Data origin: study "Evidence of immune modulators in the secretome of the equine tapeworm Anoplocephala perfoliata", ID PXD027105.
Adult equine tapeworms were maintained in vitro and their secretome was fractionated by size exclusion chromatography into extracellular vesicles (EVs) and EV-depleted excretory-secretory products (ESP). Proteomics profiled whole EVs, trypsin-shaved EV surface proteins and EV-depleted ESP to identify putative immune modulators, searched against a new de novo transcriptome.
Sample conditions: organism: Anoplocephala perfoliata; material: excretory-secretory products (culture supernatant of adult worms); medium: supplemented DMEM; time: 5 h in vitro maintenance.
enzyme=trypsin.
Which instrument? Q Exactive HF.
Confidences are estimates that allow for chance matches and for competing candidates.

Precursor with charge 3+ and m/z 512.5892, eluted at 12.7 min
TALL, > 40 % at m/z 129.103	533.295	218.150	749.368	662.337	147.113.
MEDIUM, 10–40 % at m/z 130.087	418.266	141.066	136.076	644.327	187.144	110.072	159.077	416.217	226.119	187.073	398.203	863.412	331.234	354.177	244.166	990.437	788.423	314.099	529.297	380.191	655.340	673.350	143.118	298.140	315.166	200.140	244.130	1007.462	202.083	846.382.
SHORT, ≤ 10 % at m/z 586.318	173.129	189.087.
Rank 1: ADKTIGSNSEDSIAK
Confidence: 0.99
Chemical formula: C62H106N18O27
Mass error: -1.1 ppm
Intensity explained: 79%
Order taken from the database: A1-D2
Ion assignments: 129.103 y1-H2O, 533.295 y5, 218.150 y2, 749.368 y7, 662.337 y6, 147.113 y1, 130.087 y1-NH3, 418.266 y4, 644.327 y6-H2O, 159.077 a2, 416.217 b4, 187.073 b2, 398.203 b4-H2O, 863.412 y8, 331.234 y3, 990.437 y10-NH3, 529.297 b5, 655.340 b7-H2O, 673.350 b7, 298.140 b3-NH3, 315.166 b3, 200.140 y2-H2O, 244.130 internal DK, 1007.462 y10, 202.083 internal SN, 846.382 y8-NH3, 586.318 b6